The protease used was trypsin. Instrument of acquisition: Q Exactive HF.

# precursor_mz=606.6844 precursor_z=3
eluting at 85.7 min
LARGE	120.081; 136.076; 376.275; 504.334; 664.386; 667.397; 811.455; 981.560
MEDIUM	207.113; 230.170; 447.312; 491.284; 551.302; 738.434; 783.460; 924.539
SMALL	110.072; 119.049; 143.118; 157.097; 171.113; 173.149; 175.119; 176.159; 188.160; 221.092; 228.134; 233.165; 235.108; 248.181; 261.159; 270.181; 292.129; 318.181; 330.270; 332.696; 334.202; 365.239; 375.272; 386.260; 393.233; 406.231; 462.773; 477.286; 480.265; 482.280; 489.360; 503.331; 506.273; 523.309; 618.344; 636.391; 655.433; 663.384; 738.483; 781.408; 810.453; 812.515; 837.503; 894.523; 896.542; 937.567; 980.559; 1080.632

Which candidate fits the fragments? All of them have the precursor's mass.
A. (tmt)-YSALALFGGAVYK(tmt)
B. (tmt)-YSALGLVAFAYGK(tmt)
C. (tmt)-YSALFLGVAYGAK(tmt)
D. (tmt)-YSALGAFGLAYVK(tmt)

Candidate C. Matches (b and y ions) = 5 for A, 7 for B, 16 for C and 5 for D.

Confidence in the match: 99%
Annotated peaks: {"376.275": "y1 +K(tmt)", "447.312": "y2 +A", "504.334": "y3 +G", "667.397": "y4 +Y", "334.202": "y4^2", "738.434": "y5 +A", "837.503": "y6 +V", "894.523": "y7 +G", "393.233": "b1 +(tmt)-Y", "480.265": "b2 +S", "551.302": "b3 +A", "664.386": "b4 +L", "811.455": "b5 +F", "924.539": "b6 +L", "981.560": "b7 +G", "1080.632": "b8 +V", "365.239": "a1", "523.309": "a3", "636.391": "a4", "783.460": "a5", "896.542": "a6", "143.118": "int LG-CO", "157.097": "int GV", "171.113": "int LG", "207.113": "int AY-CO", "221.092": "int YG", "228.134": "int GVA", "233.165": "int LF-CO", "235.108": "int AY", "261.159": "int LF", "270.181": "int LGV", "292.129": "int AYG", "318.181": "int FLG", "120.081": "Imm-F", "136.076": "Imm-Y", "230.170": "cleaved tag"}